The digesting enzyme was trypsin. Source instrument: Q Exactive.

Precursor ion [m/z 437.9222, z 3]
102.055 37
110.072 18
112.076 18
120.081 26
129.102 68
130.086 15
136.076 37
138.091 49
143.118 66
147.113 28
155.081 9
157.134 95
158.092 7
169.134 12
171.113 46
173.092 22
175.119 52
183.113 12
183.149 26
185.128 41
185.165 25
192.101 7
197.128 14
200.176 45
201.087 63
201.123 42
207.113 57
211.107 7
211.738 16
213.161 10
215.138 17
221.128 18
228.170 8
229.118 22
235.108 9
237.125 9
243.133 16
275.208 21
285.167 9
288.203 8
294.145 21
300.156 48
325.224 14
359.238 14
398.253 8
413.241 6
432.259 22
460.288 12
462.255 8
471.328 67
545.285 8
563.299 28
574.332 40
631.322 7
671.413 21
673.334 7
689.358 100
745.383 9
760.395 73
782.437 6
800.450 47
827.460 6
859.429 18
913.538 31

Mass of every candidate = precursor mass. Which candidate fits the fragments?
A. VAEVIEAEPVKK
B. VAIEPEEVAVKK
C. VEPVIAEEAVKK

The peptide is VAEVIEAEPVKK (A). b and y ions matched in the spectrum: 8 for A, 4 for B and 3 for C.

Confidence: very high
Matched peaks: imm E = 102.055; y1-H2O = 129.102; y1-NH3 = 130.086; a2 = 143.118; y1 = 147.113; b2 = 171.113; y2 = 275.208; b3 = 300.156; PVK internal = 325.224; AEVI internal = 413.241; y4 = 471.328; y6 = 671.413; y7-H2O = 782.437; y7 = 800.450; y8 = 913.538